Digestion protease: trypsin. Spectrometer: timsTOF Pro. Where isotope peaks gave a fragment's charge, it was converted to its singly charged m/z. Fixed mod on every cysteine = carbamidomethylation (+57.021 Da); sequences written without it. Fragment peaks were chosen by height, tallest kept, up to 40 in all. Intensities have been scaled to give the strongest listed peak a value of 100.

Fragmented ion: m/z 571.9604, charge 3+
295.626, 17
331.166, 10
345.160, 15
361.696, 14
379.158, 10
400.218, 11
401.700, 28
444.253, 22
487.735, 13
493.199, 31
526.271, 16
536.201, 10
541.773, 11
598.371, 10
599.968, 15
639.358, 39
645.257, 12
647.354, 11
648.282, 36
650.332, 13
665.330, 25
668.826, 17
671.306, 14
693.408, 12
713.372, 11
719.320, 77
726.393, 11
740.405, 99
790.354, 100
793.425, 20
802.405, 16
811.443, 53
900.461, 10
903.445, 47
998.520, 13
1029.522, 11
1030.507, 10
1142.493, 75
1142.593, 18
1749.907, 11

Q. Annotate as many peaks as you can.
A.
  526.271 y5+
  639.358 y6+ +L
  740.405 y7+ +T
  811.443 y8+ +A
  713.372 y14++
  648.282 b5+
  719.320 b6+ +A
  790.354 b7+ +A
  903.445 b8+ +L
  487.735 b9++ +A
  361.696 y7-H2O++
  793.425 y8-H2O+
  400.218 internal-ATLN

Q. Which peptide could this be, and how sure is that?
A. KCMLDAALATLNAHGK
Estimated probability: 99%
Next best: none

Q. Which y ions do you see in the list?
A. y5, y6, y7, y8 and y14.